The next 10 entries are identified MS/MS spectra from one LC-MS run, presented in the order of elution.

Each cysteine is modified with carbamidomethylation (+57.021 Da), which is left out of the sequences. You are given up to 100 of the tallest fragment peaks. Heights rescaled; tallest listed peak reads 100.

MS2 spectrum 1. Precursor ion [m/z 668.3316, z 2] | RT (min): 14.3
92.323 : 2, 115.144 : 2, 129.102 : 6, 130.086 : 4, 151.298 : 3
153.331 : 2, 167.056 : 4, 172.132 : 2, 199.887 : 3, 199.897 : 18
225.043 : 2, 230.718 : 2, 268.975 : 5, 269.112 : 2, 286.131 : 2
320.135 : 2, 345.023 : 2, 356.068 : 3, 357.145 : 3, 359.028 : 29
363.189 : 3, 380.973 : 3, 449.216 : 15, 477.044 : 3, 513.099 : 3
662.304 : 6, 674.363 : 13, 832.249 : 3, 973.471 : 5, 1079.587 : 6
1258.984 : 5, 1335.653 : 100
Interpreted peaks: 363.189 [y3] | 662.304 [y6] | 449.216 [b3] | 674.363 [b5] | 973.471 [b8] | 129.102 [y1-H2O] | 130.086 [y1-NH3] | 1335.653 [p]
Top candidate: RYEPKPSDSEK
Chance of being right: 0.90
Alternatives: -
Precursor mass error: +1.5 ppm
Intensity explained: 58%
Precursor neutral mass: 1334.649 Da

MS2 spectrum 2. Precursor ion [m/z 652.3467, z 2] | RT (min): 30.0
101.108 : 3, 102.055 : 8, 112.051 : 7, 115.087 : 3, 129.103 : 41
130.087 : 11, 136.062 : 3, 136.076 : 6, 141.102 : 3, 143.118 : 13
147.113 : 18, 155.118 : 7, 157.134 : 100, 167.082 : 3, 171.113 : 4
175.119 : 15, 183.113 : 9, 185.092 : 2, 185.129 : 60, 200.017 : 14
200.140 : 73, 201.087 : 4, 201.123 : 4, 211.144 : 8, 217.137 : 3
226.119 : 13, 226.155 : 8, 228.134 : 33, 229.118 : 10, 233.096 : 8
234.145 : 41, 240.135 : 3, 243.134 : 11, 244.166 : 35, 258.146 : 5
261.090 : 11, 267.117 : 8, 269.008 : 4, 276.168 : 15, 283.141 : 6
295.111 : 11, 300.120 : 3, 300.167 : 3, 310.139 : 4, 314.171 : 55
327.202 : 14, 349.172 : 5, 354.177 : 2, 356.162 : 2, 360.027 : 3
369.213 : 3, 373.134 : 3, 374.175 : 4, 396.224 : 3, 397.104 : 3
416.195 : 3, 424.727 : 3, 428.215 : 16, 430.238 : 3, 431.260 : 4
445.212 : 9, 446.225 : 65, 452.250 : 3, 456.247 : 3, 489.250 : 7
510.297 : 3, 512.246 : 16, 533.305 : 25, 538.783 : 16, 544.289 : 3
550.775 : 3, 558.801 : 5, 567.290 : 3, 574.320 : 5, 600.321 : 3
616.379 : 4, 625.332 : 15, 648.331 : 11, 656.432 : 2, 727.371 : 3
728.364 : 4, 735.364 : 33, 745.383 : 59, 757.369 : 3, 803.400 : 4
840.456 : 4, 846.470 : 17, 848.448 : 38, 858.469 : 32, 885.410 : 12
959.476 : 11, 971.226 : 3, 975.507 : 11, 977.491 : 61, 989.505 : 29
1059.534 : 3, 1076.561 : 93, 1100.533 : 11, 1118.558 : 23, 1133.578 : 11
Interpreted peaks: 175.119 [y1] | 276.168 [y2] | 533.305 [y4] | 648.331 [y5] | 735.364 [y6] | 848.448 [y7] | 424.727 [y7^2+] | 977.491 [y8] | 489.250 [y8^2+] | 1076.561 [y9] | 538.783 [y9^2+] | 228.134 [b2] | 327.202 [b3] | 456.247 [b4] | 959.476 [y8-H2O] | 1059.534 [y9-NH3] | 200.140 [a2] | 101.108 [immonium K] | 102.055 [immonium E]
Top candidate: NIVELSDKETR
Chance of being right: 0.99
Alternatives: -
Precursor mass error: +0.7 ppm
Intensity explained: 32%
Source protein: ABC transporter ATP-binding protein (FUT82_05580, A0AAE6ISN8)
Protein positions: 81-91
Precursor neutral mass: 1302.679 Da
Probably co-isolated: GISAETEAELKR (2+, m/z 652.35): 171.113 [b2] | 258.146 [b3] | 616.379 [y5] | 846.470 [y7] | 975.507 [y8] | 1133.578 [y10]

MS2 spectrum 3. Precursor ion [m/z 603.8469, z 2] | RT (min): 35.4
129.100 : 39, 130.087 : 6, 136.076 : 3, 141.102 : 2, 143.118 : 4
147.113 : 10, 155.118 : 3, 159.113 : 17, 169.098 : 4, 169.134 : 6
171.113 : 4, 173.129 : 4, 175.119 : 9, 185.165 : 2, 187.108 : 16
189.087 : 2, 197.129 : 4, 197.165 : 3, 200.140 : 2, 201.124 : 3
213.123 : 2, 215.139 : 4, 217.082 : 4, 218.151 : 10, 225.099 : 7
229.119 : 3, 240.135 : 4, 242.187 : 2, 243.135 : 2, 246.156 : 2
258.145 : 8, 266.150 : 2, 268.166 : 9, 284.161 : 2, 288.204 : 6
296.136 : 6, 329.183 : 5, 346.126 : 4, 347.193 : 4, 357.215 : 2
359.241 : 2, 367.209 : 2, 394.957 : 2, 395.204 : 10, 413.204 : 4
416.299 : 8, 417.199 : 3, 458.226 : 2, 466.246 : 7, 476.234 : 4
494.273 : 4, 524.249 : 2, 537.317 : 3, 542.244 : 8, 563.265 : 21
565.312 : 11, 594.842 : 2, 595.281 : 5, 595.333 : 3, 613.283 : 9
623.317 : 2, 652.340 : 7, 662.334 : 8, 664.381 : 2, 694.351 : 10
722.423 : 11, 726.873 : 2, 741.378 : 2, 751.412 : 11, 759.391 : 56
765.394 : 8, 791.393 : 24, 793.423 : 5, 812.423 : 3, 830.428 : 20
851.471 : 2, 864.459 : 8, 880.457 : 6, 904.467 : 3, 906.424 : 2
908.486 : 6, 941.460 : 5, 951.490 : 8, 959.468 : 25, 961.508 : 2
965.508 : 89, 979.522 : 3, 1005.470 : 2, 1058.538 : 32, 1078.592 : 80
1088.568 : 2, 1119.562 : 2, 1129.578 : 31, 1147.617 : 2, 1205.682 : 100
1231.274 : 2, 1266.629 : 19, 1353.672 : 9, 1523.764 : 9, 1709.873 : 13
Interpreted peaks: 175.119 [y1] | 246.156 [y2] | 359.241 [y3] | 722.423 [y6] | 851.471 [y7] | 908.486 [y8] | 965.508 [y9] | 1078.592 [y10] | 242.187 [b2] | 594.842 [p-H2O^2+] | 595.333 [p-NH3^2+] | 136.076 [immonium Y]
Top candidate: KLGGESYLIAR
Chance of being right: 0.99
Alternatives: -
Precursor mass error: +2.0 ppm
Intensity explained: 22%
Source protein: Uncharacterized protein (FUT82_13680, A0A0B7GT74)
Protein positions: 102-112
Precursor neutral mass: 1205.679 Da

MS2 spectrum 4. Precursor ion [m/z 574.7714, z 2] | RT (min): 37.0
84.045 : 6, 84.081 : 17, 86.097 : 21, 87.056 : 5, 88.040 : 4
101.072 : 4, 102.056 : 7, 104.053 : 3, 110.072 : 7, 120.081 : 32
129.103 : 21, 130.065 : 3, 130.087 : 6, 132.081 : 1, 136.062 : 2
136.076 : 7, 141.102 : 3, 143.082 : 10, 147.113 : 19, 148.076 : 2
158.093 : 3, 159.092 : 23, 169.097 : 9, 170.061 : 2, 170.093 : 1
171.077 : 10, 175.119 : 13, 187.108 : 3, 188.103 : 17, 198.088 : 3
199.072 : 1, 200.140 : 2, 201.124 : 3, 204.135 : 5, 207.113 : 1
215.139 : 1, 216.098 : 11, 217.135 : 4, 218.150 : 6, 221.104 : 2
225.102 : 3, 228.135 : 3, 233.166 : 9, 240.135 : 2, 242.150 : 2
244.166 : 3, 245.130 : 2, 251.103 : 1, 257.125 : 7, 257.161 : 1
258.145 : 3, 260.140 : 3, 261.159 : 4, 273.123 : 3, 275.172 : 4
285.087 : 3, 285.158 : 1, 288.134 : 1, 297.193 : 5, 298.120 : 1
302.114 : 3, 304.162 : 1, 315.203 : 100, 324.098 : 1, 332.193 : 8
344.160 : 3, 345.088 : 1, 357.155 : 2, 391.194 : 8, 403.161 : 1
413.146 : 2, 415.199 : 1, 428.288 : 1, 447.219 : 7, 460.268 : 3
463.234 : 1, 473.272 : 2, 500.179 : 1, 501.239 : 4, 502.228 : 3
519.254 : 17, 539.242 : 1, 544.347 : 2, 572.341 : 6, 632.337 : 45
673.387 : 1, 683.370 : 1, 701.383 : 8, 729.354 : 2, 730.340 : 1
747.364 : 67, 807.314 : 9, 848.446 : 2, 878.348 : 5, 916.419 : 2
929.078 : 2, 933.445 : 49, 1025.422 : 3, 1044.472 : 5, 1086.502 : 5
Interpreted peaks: 175.119 [y1] | 304.162 [y2] | 391.194 [y3] | 519.254 [y4] | 632.337 [y5] | 747.364 [y6] | 933.445 [y7] | 216.098 [b2] | 158.093 [y1-NH3] | 501.239 [y4-H2O] | 502.228 [y4-NH3] | 729.354 [y6-H2O] | 730.340 [y6-NH3] | 916.419 [y7-NH3] | 198.088 [b2-H2O] | 199.072 [b2-NH3] | 500.179 [b4-NH3] | 87.056 [a1] | 188.103 [a2] | 403.161 [int TWD] | 415.199 [int WDI] | 84.045 [immonium E-H2O] | 86.097 [immonium L/I] | 88.040 [immonium D] | 101.072 [immonium Q] | 102.056 [immonium E] | 159.092 [immonium W]
Top candidate: NTWDIQSER
Chance of being right: 0.99
Alternatives: -
Precursor mass error: +2.1 ppm
Intensity explained: 43%
Source protein: D-alanine--D-alanine ligase (ddl, A0A0B7GXS3)
Protein positions: 160-168
Precursor neutral mass: 1147.528 Da

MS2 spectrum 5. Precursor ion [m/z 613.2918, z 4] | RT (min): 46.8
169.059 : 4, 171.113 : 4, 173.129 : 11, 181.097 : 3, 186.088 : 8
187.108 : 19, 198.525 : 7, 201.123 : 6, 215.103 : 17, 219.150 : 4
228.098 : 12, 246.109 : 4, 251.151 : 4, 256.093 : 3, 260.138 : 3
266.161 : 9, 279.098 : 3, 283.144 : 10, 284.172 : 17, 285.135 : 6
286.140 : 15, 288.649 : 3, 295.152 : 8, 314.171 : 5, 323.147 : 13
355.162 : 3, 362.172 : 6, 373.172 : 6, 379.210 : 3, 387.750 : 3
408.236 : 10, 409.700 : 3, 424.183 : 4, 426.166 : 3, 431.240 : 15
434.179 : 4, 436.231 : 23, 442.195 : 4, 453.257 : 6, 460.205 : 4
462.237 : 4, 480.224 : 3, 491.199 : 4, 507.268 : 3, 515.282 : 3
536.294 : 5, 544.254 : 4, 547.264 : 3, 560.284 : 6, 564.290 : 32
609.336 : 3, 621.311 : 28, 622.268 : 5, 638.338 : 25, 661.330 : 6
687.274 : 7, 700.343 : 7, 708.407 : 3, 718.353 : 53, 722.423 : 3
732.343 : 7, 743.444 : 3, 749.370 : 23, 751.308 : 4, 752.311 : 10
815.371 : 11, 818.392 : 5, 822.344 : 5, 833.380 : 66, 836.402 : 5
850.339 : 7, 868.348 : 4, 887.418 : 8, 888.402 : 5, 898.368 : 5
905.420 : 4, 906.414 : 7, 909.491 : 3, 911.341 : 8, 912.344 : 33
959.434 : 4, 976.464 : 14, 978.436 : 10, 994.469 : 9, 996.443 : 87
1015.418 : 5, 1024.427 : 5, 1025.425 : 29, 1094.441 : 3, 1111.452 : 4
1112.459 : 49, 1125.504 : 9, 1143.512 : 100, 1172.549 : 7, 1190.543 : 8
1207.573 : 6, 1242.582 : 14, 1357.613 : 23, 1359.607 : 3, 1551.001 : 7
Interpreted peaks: 284.172 [y2] | 431.240 [y3] | 560.284 [y4] | 661.330 [y5] | 718.353 [y6] | 833.380 [y7] | 996.443 [y8] | 1143.512 [y9] | 1242.582 [y10] | 1357.613 [y11] | 186.088 [b3] | 323.147 [b4] | 436.231 [b5] | 564.290 [b6] | 621.311 [b7] | 749.370 [b8] | 836.402 [b9] | 994.469 [b11] | 266.161 [y2-H2O] | 700.343 [y6-H2O] | 815.371 [y7-H2O] | 978.436 [y8-H2O] | 1125.504 [y9-H2O] | 732.343 [b8-NH3] | 818.392 [b9-H2O] | 409.700 [b9-H2O^2+] | 905.420 [b10-H2O] | 906.414 [b10-NH3] | 976.464 [b11-H2O] | 295.152 [a4] | 408.236 [a5] | 536.294 [a6] | 171.113 [int AV] | 187.108 [int VD-CO] | 215.103 [int VD] | 228.098 [int SSA-H2O] | 246.109 [int SSA] | 251.151 [int HL] | 279.098 [int YD] | 285.135 [int FH] | 286.140 [int AVD] | 314.171 [int VDV] | 362.172 [int DVF] | 373.172 [int SAVD] | 379.210 [int HLQ] | 426.166 [int FYD]
Top candidate: GGAHLQGQSSAVDVFYDGTEFHK
Chance of being right: 0.99
Alternatives: -
Precursor mass error: +3.4 ppm
Intensity explained: 66%
Source protein: pyridoxal kinase (pdxK, A0A0B7GWD6)
Protein positions: 177-199
Precursor neutral mass: 2449.138 Da
Probably co-isolated: ISLCECWEK (2+, m/z 612.77): 201.123 [b2] | 462.237 [y3] | 622.268 [y4] | 751.308 [y5] | 911.341 [y6] | 1024.427 [y7] | 1111.452 [y8]

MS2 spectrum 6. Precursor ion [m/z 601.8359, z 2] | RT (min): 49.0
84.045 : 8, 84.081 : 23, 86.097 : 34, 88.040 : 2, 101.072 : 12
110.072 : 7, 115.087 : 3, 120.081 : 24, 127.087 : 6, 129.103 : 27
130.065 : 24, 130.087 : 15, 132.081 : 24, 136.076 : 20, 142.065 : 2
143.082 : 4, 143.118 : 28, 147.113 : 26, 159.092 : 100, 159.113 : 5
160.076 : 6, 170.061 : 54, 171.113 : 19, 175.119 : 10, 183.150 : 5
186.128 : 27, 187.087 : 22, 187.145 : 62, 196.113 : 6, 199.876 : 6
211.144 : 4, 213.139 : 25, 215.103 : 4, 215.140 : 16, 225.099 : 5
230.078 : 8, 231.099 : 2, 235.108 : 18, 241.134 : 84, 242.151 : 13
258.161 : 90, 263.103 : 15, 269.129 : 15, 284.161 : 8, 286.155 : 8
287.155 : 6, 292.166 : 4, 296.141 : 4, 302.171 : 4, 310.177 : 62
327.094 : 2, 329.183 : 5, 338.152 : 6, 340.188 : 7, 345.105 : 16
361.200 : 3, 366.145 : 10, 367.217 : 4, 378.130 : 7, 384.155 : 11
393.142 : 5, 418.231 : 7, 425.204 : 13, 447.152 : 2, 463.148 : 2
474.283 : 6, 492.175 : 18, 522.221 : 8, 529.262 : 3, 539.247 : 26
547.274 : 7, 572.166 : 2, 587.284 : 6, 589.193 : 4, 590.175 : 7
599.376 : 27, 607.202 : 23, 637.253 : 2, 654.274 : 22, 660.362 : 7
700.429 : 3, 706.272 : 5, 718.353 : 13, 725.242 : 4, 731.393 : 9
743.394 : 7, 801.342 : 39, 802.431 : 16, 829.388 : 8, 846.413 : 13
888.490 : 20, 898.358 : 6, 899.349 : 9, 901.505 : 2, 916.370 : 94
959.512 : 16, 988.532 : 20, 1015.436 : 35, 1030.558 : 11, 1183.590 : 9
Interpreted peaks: 147.113 [y1] | 418.231 [y4] | 547.274 [y5] | 660.362 [y6] | 731.393 [y7] | 802.431 [y8] | 901.505 [y9] | 988.532 [y10] | 215.140 [b2] | 302.171 [b3] | 129.103 [y1-H2O] | 130.087 [y1-NH3] | 329.183 [y3-H2O] | 529.262 [y5-H2O] | 284.161 [b3-H2O] | 187.145 [a2] | 84.045 [immonium E-H2O] | 84.081 [immonium K-NH3] | 86.097 [immonium L/I]
Top candidate: TLSVAAIEAEAK
Chance of being right: 0.90
Alternatives: -
Precursor mass error: +1.5 ppm
Intensity explained: 18%
Source protein: Uncharacterized protein (FUT82_11700, A0A0B7GUJ0)
Protein positions: 115-126
Precursor neutral mass: 1201.657 Da
Probably co-isolated: WVDFDNDYK (2+, m/z 601.26): 286.155 [b2] | 310.177 [y2] | 425.204 [y3] | 539.247 [y4] | 654.274 [y5] | 801.342 [y6] | 916.370 [y7] | 1015.436 [y8]

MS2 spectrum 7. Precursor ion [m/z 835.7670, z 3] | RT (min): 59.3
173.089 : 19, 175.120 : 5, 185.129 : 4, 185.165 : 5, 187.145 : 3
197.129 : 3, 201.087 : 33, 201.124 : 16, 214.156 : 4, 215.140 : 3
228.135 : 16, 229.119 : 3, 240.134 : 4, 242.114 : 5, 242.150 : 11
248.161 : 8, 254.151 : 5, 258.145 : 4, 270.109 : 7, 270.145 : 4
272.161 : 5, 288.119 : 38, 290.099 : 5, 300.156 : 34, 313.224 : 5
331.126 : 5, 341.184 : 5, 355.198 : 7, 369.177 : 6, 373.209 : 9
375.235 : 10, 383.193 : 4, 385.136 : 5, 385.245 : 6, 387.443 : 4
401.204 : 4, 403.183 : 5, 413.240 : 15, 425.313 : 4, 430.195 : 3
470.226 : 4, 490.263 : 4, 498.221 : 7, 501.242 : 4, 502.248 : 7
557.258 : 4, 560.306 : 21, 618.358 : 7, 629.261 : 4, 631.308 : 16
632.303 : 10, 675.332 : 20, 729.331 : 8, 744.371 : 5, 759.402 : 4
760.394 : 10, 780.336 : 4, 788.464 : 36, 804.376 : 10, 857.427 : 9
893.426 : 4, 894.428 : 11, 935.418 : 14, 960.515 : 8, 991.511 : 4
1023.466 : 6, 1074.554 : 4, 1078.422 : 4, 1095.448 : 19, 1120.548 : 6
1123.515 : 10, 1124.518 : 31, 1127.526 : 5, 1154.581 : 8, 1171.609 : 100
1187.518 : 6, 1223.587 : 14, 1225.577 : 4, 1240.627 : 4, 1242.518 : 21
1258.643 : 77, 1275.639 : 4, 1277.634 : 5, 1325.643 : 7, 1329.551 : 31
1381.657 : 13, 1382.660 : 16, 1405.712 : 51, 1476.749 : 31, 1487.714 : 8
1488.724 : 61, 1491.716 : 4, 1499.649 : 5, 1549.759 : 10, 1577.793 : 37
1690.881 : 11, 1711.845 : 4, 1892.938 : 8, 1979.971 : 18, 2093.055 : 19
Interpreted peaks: 175.120 [y1] | 375.235 [y3] | 490.263 [y4] | 618.358 [y5] | 788.464 [y7] | 960.515 [y9] | 1074.554 [y10] | 1171.609 [y11] | 1258.643 [y12] | 1405.712 [y13] | 1476.749 [y14] | 1577.793 [y15] | 1690.881 [y16] | 1892.938 [y18] | 1979.971 [y19] | 2093.055 [y20] | 201.087 [b2] | 300.156 [b3] | 413.240 [b4] | 1154.581 [y11-NH3] | 1240.627 [y12-H2O] | 272.161 [a3] | 385.245 [a4] | 187.145 [int IT-CO] | 197.129 [int IT-H2O] | 201.124 [int LS] | 215.140 [int IT] | 229.119 [int EV] | 290.099 [int SSD] | 401.204 [int DITA] | 403.183 [int LSSD]
Top candidate: AEVILSSDITAFSPNGDGIKDTVR
Chance of being right: 0.99
Alternatives: -
Precursor mass error: +1.3 ppm
Intensity explained: 46%
Precursor neutral mass: 2504.279 Da

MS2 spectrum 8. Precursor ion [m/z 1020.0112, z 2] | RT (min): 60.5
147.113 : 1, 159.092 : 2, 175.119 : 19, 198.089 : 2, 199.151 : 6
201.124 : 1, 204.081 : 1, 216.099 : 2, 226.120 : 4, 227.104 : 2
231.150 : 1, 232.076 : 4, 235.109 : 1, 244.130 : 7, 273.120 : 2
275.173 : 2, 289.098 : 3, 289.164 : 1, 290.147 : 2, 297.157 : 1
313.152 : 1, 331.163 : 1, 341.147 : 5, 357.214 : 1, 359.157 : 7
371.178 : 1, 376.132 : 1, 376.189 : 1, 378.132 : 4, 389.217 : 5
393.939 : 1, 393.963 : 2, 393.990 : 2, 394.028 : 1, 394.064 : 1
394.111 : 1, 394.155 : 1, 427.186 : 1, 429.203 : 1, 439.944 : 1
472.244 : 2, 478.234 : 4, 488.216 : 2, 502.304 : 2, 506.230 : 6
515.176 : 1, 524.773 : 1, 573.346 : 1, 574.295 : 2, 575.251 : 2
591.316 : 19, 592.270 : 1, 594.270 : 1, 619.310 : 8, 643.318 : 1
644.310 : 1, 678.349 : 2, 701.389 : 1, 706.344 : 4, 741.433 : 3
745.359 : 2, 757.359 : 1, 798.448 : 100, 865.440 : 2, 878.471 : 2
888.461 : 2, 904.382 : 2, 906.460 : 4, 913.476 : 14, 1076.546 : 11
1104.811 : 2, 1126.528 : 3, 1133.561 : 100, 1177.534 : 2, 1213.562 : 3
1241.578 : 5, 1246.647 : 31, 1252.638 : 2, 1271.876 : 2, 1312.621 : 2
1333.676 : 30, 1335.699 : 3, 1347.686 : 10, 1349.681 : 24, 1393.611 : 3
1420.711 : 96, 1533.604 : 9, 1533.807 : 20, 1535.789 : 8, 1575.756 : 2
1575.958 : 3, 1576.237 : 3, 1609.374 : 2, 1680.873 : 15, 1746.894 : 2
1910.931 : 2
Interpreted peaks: 175.119 [y1] | 290.147 [y2] | 389.217 [y3] | 502.304 [y4] | 573.346 [y5] | 741.433 [y7] | 798.448 [y8] | 913.476 [y9] | 1076.546 [y10] | 1133.561 [y11] | 1246.647 [y12] | 1333.676 [y13] | 1420.711 [y14] | 1533.807 [y15] | 1680.873 [y16] | 1910.931 [y18] | 244.130 [b2] | 359.157 [b3] | 506.230 [b4] | 619.310 [b5] | 706.344 [b6] | 906.460 [b8] | 1126.528 [b10] | 1241.578 [b11] | 273.120 [y2-NH3] | 226.120 [b2-H2O] | 227.104 [b2-NH3] | 341.147 [b3-H2O] | 488.216 [b4-H2O] | 888.461 [b8-H2O] | 331.163 [a3] | 478.234 [a4] | 591.316 [a5] | 678.349 [a6] | 201.124 [int IS] | 297.157 [int GPAA] | 376.189 [int DFI] | 378.132 [int DDF]
Top candidate: KDDFISSIGYDGPAAIVDR
Chance of being right: 0.99
Alternatives: -
Precursor mass error: +3.5 ppm
Intensity explained: 78%
Precursor neutral mass: 2038.008 Da
Probably co-isolated: CAGSQWPCIINSASMVGAK (2+, m/z 1018.97): 147.113 [y1] | 232.076 [b2] | 275.173 [y3] | 289.098 [b3] | 376.132 [b4] | 1347.686 [y13]

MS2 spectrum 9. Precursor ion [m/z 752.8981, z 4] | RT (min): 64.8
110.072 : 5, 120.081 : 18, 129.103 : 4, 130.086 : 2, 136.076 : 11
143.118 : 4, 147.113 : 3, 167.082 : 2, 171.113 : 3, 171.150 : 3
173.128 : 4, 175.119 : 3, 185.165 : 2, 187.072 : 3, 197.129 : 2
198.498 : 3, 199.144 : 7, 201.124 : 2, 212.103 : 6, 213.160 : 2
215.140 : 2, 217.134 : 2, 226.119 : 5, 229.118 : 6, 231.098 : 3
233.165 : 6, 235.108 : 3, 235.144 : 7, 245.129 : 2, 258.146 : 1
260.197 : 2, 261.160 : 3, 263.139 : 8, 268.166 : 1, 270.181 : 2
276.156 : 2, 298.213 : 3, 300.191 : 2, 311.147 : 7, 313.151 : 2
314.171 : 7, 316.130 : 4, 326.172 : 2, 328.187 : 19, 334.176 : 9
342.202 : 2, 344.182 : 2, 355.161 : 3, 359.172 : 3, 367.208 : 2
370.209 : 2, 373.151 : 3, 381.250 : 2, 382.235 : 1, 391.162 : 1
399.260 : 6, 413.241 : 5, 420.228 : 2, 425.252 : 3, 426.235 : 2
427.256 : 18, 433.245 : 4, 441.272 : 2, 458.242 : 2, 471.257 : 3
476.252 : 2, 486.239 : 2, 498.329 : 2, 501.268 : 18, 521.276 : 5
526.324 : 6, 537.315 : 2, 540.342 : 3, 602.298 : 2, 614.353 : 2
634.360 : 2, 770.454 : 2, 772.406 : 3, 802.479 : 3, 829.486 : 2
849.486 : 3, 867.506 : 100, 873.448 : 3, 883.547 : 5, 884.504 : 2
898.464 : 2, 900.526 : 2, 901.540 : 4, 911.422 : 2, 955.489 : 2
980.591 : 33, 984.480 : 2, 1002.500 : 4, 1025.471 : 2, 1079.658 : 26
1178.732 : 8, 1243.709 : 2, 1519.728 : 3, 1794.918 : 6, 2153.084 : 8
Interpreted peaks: 147.113 [y1] | 260.197 [y2] | 420.228 [y3] | 521.276 [y4] | 634.360 [y5] | 884.504 [y7] | 1794.918 [y15] | 2153.084 [y18] | 263.139 [b2] | 334.176 [b3] | 433.245 [b4] | 129.103 [y1-H2O] | 130.086 [y1-NH3] | 245.129 [b2-H2O] | 235.144 [a2] | 110.072 [immonium H] | 120.081 [immonium F] | 136.076 [immonium Y]
Top candidate: VYAVVLPNPFNPANVREEDLHITCIK
Chance of being right: 0.90
Alternatives: -
Precursor mass error: +1.4 ppm
Intensity explained: 18%
Source protein: FG-GAP repeat protein (FUT82_11210, A0A0B7GQC8)
Protein positions: 147-172
Precursor neutral mass: 3007.563 Da

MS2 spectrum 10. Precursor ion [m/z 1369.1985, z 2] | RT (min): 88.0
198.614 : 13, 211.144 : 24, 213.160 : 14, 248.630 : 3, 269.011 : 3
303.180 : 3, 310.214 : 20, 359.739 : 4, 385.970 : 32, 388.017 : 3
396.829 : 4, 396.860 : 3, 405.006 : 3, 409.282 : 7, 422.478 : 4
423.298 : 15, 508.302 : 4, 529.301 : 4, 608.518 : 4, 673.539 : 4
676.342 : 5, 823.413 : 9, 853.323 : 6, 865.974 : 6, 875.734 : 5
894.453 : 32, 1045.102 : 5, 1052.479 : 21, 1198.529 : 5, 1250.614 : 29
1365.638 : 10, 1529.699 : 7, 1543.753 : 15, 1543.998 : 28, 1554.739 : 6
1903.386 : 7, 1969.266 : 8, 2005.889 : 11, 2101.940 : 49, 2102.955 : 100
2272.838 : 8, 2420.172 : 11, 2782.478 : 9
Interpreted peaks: 303.180 [y3] | 676.342 [y6] | 823.413 [y7] | 894.453 [y8] | 1250.614 [y11] | 1365.638 [y12] | 2005.889 [y18] | 2102.955 [y19] | 213.160 [b2] | 423.298 [b4] | 211.144 [int IP] | 310.214 [int PIV]
Top candidate: VLIPIVPGSFGEYDLQDAFMLEGAR
Chance of being right: 0.90
Alternatives: -
Precursor mass error: -0.3 ppm
Intensity explained: 48%
Precursor neutral mass: 2736.382 Da

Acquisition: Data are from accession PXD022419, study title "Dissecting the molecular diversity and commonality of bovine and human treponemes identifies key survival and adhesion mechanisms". Sample details: organism: Treponema phagedenis; material: cell pellet. Protein cleavage by trypsin. Recorded on Q Exactive.